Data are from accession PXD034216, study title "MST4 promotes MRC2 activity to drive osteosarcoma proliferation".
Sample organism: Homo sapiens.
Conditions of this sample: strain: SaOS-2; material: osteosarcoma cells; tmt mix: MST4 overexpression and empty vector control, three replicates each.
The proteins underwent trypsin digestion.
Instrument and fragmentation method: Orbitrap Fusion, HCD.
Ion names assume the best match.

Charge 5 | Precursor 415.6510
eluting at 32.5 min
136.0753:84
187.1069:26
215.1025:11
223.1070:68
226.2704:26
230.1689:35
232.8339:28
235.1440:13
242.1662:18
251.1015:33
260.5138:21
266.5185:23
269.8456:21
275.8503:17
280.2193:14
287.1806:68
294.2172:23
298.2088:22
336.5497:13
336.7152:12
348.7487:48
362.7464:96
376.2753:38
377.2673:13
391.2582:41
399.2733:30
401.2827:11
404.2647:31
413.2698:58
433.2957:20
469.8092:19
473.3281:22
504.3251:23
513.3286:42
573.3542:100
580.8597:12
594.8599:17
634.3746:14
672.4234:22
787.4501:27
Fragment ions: 376.2753 = y1 +K[+229.1629], 433.2957 = y2 +G, 573.3542 = y4 +GT[-18.0106], 287.1806 = y4(2+), 672.4234 = y5 +V, 336.7152 = y5(2+), 787.4501 = y6 +D, 294.2172 = b1(2+) +[+229.1629]-K[+229.1629], 362.7464 = b2(2+) +H, 242.1662 = b2(3+), 413.2698 = b3(2+) +T, 275.8503 = b3(3+), 469.8092 = b4(2+) +L, 513.3286 = b5(2+) +S, 594.8599 = b6(2+) +Y, 404.2647 = b3-H2O(2+), 504.3251 = b5-H2O(2+), 187.1069 = VD-CO internal, 215.1025 = VD internal, 223.1070 = SY-CO internal, 251.1015 = SY internal, 136.0753 = immonium Y, 230.1689 = whole tag
Candidate: [+229.1629]-K[+229.1629]HTLSYVDVGT[-18.0106]GK[+229.1629]
Posterior probability: 90%
Error: -0.2 ppm | Backbone bonds with an ion: 11 of 12 | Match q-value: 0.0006 | From protein: Succinate dehydrogenase [ubiquinone] flavoprotein subunit, mitochondrial (SDHA, P31040) | Position in protein: 624-636 | Residues the ladder does not order: G10-T11